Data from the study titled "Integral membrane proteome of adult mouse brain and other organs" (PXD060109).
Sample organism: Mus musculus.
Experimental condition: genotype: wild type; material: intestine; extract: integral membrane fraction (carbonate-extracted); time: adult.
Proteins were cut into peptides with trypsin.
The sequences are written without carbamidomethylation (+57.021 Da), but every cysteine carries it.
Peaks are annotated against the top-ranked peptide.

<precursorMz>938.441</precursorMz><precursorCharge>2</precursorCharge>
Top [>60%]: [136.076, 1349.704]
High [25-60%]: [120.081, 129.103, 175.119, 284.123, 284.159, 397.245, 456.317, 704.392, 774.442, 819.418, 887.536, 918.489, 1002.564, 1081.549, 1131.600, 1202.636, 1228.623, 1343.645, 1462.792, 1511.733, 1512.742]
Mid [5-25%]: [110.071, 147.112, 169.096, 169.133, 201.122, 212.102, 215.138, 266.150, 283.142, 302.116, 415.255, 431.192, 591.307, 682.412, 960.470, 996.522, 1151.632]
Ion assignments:
175.119	y1 +R
591.307	y5
704.392	y6 +L
819.418	y7 +D
918.489	y8 +V
1081.549	y9 +Y
1228.623	y10 +F
1343.645	y11 +D
1511.733	y13 +PA
283.142	internal NPA
284.123	internal PAD
415.255	internal LTSI
431.192	internal PADF
120.081	imm(F)
136.076	imm(Y)
1512.742	y13 iso1
Peptide candidates:
1. YSNPADFYVDLTSIDR | firm, 99%
PTMs: none
Formula: C84H122N20O29
Monoisotopic mass: 1874.8687 Da
Share of listed intensity explained: 50%
Bonds covered: 9 of 15
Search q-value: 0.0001
Taxon: Mus musculus
Residues the ladder does not order: Y1-N3, P4-A5, T12-D15